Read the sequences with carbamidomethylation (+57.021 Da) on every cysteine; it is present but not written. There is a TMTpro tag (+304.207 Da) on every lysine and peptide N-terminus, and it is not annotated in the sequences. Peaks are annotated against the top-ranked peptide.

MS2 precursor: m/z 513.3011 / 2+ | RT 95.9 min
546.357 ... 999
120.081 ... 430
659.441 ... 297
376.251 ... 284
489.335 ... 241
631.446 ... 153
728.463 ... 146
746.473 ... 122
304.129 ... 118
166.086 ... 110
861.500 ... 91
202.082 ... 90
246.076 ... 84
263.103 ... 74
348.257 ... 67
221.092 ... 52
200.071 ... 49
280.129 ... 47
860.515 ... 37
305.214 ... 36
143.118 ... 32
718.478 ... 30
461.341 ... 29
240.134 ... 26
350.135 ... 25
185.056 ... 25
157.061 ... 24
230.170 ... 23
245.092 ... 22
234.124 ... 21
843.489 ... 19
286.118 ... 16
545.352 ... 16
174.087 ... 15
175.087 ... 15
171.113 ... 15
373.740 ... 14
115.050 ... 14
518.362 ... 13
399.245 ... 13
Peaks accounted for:
120.081  F immonium
143.118  int LG-CO
166.086  y_1
171.113  int LG
174.087  int SN-CO
202.082  int SN
263.103  y_2-NH3
280.129  y_2
305.214  whole tag
348.257  a_1
350.135  y_3-NH3
376.251  b_1
461.341  a_2
489.335  b_2
518.362  a_3
546.357  b_3
631.446  a_4
659.441  b_4
718.478  a_5
728.463  b_5-H2O
746.473  b_5
843.489  b_6-NH3
860.515  b_6
Assignment: ALGLSNF
Match confidence: very high, 99%
Molecular formula: C41[13C]7H77N9[15N]2O13 | Error: -0.1 ppm | Intensity explained: 84% | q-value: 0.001 | From protein: Aldo-keto reductase family 1 member A1 (Akr1a1, P51635) | Organism: Rattus norvegicus | Observed mass: 1024.588 Da | Peptide ends: one end was not made by the enzyme

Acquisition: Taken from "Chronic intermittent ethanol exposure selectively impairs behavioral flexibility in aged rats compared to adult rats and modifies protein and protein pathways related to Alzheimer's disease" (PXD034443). Species: Rattus norvegicus. Sample details: material: hippocampus; time: young adult (8 weeks old at start); tmt mix: ethanol gavage and water gavage rats; fraction: 9. The enzyme used for digestion was trypsin. The measurements were made on Q Exactive HF.